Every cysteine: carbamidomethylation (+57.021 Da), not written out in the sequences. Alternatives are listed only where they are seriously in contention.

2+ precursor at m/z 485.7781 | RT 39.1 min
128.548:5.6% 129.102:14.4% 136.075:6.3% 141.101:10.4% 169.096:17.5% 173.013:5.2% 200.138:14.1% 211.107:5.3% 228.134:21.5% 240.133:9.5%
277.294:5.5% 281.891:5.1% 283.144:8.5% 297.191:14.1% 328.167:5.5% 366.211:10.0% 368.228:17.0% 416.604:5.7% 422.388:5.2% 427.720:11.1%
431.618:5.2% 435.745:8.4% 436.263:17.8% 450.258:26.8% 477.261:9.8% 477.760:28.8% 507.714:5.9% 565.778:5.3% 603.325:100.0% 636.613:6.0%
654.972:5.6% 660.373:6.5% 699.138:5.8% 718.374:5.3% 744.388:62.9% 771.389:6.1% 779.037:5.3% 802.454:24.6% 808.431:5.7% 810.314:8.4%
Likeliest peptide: APAKPFSPR
ID confidence: strong
Alternatives: none
Precursor mass error: +2.1 ppm
Bonds covered: 4 of 8
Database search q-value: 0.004
From protein: SUR7 family protein FMP45 (FMP45, Q07651)
Position in protein: 78-86
Organism: Saccharomyces cerevisiae
Neutral mass: 969.542 Da
Residues whose order the peaks leave open: P5-R9
Annotation:
128.548:5.6%[?] 129.102:14.4%[?] 136.075:6.3%[?] 141.101:10.4%[a2+] 169.096:17.5%[b2+] 173.013:5.2%[?] 200.138:14.1%[AK internal] 211.107:5.3%[?] 228.134:21.5%[?] 240.133:9.5%[b3+]
277.294:5.5%[?] 281.891:5.1%[?] 283.144:8.5%[?] 297.191:14.1%[PAK internal] 328.167:5.5%[?] 366.211:10.0%[y6++] 368.228:17.0%[b4+] 416.604:5.7%[?] 422.388:5.2%[?] 427.720:11.1%[?]
431.618:5.2%[?] 435.745:8.4%[?] 436.263:17.8%[?] 450.258:26.8%[y8++] 477.261:9.8%[precursor-NH3++] 477.760:28.8%[?] 507.714:5.9%[?] 565.778:5.3%[?] 603.325:100.0%[y5+] 636.613:6.0%[?]
654.972:5.6%[?] 660.373:6.5%[?] 699.138:5.8%[?] 718.374:5.3%[?] 744.388:62.9%[?] 771.389:6.1%[?] 779.037:5.3%[?] 802.454:24.6%[y7+] 808.431:5.7%[?] 810.314:8.4%[?]

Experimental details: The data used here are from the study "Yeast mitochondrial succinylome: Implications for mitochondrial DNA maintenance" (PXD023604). Biological source: Saccharomyces cerevisiae. Conditions of this sample: material: mitochondria (mitoplasts); genotype: wild type; extract: anti-succinyllysine enrichment. Proteolysis was carried out with trypsin. Instrument: LTQ Orbitrap Elite, HCD.